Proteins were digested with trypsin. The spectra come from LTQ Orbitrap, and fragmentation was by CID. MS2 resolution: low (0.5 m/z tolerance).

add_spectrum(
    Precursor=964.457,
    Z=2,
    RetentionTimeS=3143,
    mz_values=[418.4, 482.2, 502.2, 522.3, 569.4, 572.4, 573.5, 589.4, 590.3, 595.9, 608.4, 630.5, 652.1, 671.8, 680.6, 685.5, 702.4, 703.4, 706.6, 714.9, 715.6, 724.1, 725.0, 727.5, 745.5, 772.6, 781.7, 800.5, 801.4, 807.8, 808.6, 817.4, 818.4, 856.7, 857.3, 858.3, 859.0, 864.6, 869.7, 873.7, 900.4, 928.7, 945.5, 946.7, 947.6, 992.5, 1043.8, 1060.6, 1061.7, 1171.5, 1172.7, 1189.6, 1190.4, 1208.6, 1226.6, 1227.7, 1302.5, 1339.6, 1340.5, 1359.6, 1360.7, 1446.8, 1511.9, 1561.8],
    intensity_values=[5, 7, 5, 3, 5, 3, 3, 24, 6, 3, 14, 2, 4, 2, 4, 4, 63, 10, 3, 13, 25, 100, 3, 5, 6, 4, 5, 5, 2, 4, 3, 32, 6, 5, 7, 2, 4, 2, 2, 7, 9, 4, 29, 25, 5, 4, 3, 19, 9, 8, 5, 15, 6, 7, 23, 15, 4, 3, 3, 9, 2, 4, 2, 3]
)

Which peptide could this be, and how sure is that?
(pyro)-QAIADSGLEDKDIGNNER
Match probability: 0.99

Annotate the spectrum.
589.4: y5, 702.4: y6, 817.4: y7, 945.5: y8, 1060.6: y9, 1189.6: y10, 1359.6: y12, 1446.8: y13, 724.1: y13++, 1561.8: y14, 482.2: b5, 569.4: b6, 1226.6: b12, 1339.6: b13, 714.9: y13-H2O++, 608.4: b7-H2O, 1208.6: b12-H2O, 590.3: y5 iso1, 703.4: y6 iso1, 818.4: y7 iso1, 1061.7: y9 iso1, 1227.7: b12 iso1, 1360.7: y12 iso1

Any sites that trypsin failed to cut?
1 found, after K11.

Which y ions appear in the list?
y5, y6, y7, y8, y9, y10, y12, y13 and y14.

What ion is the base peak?
The peak at m/z 724.1 is assigned to y13++, which represents the last 13 residues (SGLEDKDIGNNER), charge 2+.

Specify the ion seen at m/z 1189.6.
m/z 1189.6 = y10; the last 10 residues (EDKDIGNNER), charge 1+.